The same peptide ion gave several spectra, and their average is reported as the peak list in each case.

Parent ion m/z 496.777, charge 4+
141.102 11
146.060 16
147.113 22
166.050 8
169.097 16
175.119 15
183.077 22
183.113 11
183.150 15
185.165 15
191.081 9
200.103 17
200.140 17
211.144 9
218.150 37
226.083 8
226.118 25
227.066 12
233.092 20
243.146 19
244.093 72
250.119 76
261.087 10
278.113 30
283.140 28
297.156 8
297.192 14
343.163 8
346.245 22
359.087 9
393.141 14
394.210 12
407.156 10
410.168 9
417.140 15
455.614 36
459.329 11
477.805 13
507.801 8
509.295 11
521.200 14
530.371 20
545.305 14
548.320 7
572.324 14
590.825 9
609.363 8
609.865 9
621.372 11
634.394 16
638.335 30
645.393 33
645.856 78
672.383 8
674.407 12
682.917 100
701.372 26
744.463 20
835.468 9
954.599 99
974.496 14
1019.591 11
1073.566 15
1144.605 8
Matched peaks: y13++ = 682.917, y9 = 954.599, a2 = 250.119, internal-DQ = 244.093, y2 = 218.150, y13+++ = 455.614, y6 = 645.393, b2 = 278.113, internal-PAN = 283.140, y1 = 147.113, y3 = 346.245, y7 = 744.463, y5 = 530.371, internal-NK = 243.146, y2-H2O = 200.140, internal-PA = 169.097, y12++ = 634.394, internal-PI-CO = 183.150, b4 = 521.200, b3 = 393.141, y9++ = 477.805, y13-NH3++ = 674.407, internal-PA-CO = 141.102, internal-PANKPI = 621.372, y4 = 459.329, b2-NH3 = 261.087, internal-YDQ = 407.156, internal-PI = 211.144, internal-DQV = 343.163, internal-PIVDAI = 609.363
Best candidate: NYDQVPANKPIVDAIKAK - secure
Mods: none; Formula: C89H146N24O27; Calculated mass: 1983.0789 Da; Matched intensity: 61%; Bonds covered: 13 of 17; Protein match: Leu/Ile/Val-binding protein (livJ, P0AD96); Position in protein: 274-291; Order taken from the database: N1-Y2, A7-K9, P10-I11

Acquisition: The biological source of the sample is Escherichia coli. The spectra were recorded with HCD fragmentation.